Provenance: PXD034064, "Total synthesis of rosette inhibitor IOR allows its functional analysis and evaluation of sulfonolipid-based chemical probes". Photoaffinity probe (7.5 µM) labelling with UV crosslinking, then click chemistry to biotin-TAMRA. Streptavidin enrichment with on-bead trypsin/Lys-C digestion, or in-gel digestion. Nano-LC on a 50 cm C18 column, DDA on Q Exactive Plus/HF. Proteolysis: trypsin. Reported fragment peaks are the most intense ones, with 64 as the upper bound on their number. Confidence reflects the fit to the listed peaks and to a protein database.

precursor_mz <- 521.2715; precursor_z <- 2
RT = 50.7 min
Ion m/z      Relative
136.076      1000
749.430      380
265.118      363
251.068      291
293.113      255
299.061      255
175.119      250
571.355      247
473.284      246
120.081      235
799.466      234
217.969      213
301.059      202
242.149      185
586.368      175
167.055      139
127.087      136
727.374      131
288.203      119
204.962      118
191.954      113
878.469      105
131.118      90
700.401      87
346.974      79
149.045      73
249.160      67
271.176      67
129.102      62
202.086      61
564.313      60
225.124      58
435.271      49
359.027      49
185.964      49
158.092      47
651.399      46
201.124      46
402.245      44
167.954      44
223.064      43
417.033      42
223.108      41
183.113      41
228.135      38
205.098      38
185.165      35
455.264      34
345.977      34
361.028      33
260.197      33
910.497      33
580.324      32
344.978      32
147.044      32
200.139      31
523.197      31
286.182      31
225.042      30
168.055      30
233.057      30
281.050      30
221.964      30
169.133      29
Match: YEYIANLR
Probability correct: 99%
Molecular formula: C48H72N12O14
Explained intensity: 43%
Backbone bonds with an ion: 7 of 7
Source protein: Uncharacterized protein (PTSG_00811, F2TXJ6)
Residues: 441-448
Taxon: Salpingoeca rosetta
Precursor neutral mass: 1040.528 Da
Peak identities:
136.076 → imm Y
749.430 → y6
265.118 → a2
293.113 → b2
175.119 → y1
473.284 → y4
586.368 → y5
288.203 → y2
878.469 → y7
271.176 → y2-NH3
158.092 → y1-NH3
402.245 → y3
228.135 → int(NL)
200.139 → int(NL-CO)